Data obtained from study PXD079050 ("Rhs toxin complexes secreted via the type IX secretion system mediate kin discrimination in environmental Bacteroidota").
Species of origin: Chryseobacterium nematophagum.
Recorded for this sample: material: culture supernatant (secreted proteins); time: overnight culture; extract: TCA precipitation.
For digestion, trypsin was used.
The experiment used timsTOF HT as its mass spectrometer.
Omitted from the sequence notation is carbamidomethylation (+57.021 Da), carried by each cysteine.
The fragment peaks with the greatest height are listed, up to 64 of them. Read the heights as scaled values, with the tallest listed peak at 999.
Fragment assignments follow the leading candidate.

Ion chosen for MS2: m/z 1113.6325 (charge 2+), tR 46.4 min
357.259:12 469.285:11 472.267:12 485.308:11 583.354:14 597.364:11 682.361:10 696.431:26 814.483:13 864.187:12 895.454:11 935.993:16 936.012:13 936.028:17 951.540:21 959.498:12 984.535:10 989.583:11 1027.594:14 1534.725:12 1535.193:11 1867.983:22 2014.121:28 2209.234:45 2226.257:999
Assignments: 357.259 = y(3), 485.308 = y(4), 814.483 = y(7), 951.540 = y(8), 2014.121 = y(17), 583.354 = b(5), 696.431 = b(6)
Proposed peptide: IVLEQLSELHIHSIEQPIK (90%)
Modified residues: none
Formula: C101H168N26O30
Intensity explained: 9%
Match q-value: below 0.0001
Protein: O-succinylbenzoate synthase (D1632_07535, A0A3M7L9L6)
Location: 189-207
Protein's organism: Chryseobacterium nematophagum
Observed mass: 2225.250 Da